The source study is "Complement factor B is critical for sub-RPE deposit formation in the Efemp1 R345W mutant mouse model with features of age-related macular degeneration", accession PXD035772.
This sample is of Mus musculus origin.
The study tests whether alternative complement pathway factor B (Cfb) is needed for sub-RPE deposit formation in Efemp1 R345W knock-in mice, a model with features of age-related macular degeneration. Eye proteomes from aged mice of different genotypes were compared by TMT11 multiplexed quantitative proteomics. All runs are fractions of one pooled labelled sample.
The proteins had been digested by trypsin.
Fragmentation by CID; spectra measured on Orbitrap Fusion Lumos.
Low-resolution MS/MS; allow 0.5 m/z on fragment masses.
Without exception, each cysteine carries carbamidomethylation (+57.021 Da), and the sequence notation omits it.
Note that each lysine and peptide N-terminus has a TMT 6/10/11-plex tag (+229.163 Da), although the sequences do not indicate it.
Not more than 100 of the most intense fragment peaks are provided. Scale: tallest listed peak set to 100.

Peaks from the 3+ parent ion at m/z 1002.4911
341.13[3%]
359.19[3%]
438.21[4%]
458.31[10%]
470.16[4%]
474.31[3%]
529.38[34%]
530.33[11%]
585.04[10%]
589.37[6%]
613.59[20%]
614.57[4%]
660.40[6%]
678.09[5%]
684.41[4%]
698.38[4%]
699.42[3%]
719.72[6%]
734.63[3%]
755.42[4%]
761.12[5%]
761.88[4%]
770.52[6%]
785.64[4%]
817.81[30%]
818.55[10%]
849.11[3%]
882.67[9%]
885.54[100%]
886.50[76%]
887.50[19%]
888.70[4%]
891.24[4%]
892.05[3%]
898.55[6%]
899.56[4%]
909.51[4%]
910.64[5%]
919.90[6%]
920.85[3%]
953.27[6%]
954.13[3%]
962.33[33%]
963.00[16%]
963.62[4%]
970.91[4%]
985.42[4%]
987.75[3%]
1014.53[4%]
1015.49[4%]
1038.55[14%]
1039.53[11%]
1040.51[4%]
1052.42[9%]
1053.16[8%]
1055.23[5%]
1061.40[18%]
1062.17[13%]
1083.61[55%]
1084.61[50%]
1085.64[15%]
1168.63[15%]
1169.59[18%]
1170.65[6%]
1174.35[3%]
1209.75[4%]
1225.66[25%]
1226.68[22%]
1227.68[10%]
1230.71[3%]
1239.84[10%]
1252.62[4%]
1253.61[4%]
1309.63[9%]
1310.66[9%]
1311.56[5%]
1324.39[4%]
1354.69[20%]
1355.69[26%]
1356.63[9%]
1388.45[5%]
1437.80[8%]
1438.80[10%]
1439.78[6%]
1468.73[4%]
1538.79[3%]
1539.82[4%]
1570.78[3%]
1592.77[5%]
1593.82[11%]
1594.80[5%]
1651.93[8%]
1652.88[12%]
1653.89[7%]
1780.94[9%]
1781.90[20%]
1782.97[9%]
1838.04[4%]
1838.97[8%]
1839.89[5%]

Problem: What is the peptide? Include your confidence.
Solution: EVAPGSQGQPEGATIEGPGEPGAADLEGR
Confidence: high

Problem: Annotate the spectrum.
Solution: y(9) = 885.54, b(9) = 1083.61, b(3) = 529.38, y(20)²⁺ = 962.33, y(13) = 1225.66, y(13)+i = 1226.68, y(14) = 1354.69, y(13)²⁺ = 613.59, b(20)²⁺ = 1061.40, y(12) = 1168.63, b(3)+i = 530.33, y(12)²⁺ = 585.04, b(2) = 458.31, b(16) = 1780.94, b(11)+i = 1310.66, b(11) = 1309.63, b(15) = 1651.93, b(13) = 1437.80, y(6) = 660.40, b(7) = 898.55, b(6) = 770.52, y(5) = 589.37, y(14)²⁺ = 678.09, b(17)-H2O²⁺ = 910.64, b(7)+i = 899.56, b(17) = 1838.04, y(28)²⁺ = 1324.39, y(10) = 1014.53, y(18)²⁺ = 849.11, y(15)²⁺ = 734.63, b(1) = 359.19, y(4) = 474.31, b(14) = 1538.79